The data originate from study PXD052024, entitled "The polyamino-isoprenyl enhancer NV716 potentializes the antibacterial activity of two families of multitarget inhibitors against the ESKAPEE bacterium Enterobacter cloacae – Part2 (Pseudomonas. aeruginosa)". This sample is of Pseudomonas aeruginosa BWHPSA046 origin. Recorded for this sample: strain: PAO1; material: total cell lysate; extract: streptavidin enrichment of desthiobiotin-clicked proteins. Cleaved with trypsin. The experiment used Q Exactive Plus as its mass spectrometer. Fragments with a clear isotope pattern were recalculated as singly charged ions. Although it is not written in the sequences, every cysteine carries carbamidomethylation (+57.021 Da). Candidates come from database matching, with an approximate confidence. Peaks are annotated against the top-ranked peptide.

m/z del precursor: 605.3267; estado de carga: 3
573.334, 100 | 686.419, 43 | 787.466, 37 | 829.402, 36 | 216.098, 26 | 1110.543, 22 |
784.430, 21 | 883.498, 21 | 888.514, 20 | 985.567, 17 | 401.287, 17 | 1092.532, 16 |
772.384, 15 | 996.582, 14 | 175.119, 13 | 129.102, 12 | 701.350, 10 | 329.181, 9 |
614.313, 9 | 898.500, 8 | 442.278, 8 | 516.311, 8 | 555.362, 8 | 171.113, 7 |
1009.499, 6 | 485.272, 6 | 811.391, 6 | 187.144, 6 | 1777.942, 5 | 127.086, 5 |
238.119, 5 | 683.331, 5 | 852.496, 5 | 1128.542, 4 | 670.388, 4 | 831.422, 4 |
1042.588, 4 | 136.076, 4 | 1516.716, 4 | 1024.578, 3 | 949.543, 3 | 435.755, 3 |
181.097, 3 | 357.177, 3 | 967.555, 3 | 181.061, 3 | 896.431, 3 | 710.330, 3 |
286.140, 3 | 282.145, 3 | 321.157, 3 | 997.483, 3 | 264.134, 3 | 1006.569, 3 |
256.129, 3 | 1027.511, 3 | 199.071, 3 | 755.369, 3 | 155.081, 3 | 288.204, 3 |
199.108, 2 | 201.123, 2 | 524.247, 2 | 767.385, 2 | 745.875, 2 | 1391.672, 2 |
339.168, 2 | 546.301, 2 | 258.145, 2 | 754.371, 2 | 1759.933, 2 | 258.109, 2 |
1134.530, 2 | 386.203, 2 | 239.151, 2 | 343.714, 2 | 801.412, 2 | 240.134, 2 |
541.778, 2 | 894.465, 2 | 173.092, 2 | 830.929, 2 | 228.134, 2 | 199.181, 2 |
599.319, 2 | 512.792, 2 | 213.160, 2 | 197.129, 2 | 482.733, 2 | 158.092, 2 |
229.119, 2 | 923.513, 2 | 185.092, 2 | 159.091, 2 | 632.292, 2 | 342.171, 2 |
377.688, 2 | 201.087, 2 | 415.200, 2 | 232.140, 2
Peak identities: 175.119 [y1+], 288.204 [y2+], 401.287 [y3+], 516.311 [y4+], 573.334 [y5+], 686.419 [y6+], 343.714 [y6++], 787.466 [y7+], 888.514 [y8+], 985.567 [y9+], 1042.588 [y10+], 386.203 [b3+], 485.272 [b4+], 614.313 [b5+], 701.350 [b6+], 772.384 [b7+], 829.402 [b8+], 1027.511 [b10+], 1128.542 [b11+], 158.092 [y1-NH3+], 435.755 [y8-H2O++], 967.555 [y9-H2O+], 1024.578 [y10-H2O+], 512.792 [y10-H2O++], 239.151 [b2-H2O+], 240.134 [b2-NH3+], 185.092 [b3-NH3++], 683.331 [b6-H2O+], 342.171 [b6-H2O++], 754.371 [b7-H2O+], 377.688 [b7-H2O++], 811.391 [b8-H2O+], 1009.499 [b10-H2O+], 1110.543 [b11-H2O+], 801.412 [a8+], 599.319 [prec-H2O+++], 127.086 [int(GP-CO)], 155.081 [int(GP)], 171.113 [int(IG)], 181.097 [int(PT-H2O)], 199.108 [int(PT)], 201.123 [int(EV-CO)], 216.098 [int(SAG)], 229.119 [int(EV)], 238.119 [int(GPT-H2O)], 256.129 [int(GPT)], 258.109 [int(QE)], 286.140 [int(IGD)], 339.168 [int(QEV-H2O)], 357.177 [int(QEV)]
Top hit: KQEVESAGPTTIGDLIR [firm]
Mods: none
Share of listed intensity explained: 68%
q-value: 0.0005
Protein match: Small ribosomal subunit protein bS1 (rpsA, Q9HZ71)
Position in protein: 536-552
Organism: Pseudomonas aeruginosa
Observed mass: 1812.958 Da
Order taken from the database: K1-E3